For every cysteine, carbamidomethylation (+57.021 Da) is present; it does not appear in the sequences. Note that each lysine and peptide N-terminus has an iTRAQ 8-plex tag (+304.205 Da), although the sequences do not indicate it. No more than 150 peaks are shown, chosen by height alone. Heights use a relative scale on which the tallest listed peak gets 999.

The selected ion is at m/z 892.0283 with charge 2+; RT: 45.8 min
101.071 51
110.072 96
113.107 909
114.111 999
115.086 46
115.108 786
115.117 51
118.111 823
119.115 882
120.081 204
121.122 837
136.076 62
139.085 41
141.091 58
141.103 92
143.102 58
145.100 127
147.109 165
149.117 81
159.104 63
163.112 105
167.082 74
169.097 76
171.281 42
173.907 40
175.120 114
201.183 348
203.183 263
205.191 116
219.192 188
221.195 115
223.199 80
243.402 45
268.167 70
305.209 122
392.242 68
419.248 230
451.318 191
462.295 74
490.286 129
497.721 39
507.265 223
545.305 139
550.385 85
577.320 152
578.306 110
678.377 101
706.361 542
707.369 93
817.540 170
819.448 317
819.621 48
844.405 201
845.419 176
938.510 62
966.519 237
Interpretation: NASELFPAVVK (near certain, 99%)
Molecular formula: C68[13C]14H135N19[15N]2O22
Error: -4.5 ppm
Intensity explained: 66%
Cleavages seen: 8 of 10
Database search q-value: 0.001
From protein: AP-3 complex subunit beta (AP3B1, A0A452F703)
Position in protein: 75-85
Taxon: Capra hircus
Order taken from the database: P7-V9
Marked peaks: tag reporter 113.107; tag reporter 114.111; tag reporter 115.108; tag reporter 115.117; tag reporter 118.111; tag reporter 119.115; tag reporter 121.122; intact tag 305.209; b1+ 419.248; y1+ 451.318; a2+ 462.295; b2+ 490.286; y2+ 550.385; b3+ 577.320; b4+ 706.361; b4+ 13C 707.369; y5+ 817.540; b5+ 819.448; b6+ 966.519

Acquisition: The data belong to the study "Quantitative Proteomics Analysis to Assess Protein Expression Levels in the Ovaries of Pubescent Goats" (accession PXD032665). The analysed material came from Capra hircus. Sample details: strain: Anhui white goat; material: ovary; itraq mix: prepubertal and pubertal ovaries. The protease here was trypsin. Data were collected on Q Exactive HF.